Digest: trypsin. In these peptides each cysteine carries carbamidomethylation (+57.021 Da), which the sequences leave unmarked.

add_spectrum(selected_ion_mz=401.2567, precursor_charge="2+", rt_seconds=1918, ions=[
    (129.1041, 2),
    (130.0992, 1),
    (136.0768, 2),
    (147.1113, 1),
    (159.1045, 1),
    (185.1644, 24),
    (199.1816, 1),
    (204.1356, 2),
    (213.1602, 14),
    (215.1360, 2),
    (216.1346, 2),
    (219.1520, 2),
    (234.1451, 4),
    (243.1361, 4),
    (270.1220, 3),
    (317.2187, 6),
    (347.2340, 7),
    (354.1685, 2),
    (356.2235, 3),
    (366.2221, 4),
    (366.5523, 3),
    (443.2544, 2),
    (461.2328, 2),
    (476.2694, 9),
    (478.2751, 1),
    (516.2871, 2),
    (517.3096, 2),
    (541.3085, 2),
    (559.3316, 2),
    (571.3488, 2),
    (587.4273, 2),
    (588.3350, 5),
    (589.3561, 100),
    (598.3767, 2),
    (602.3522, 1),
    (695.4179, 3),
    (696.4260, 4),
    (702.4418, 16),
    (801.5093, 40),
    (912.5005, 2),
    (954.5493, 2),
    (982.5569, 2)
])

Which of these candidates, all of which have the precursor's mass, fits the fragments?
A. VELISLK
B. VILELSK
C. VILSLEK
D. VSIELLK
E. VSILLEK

The answer is B.

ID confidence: high, 99%
Peak annotations: 129.1041 [y_1-H2O], 147.1113 [y_1], 185.1644 [a_2], 213.1602 [b_2], 216.1346 [y_2-H2O], 234.1451 [y_2], 243.1361 [int. LE], 347.2340 [y_3], 476.2694 [y_4], 571.3488 [y_5-H2O], 589.3561 [y_5], 702.4418 [y_6], 801.5093 [precursor]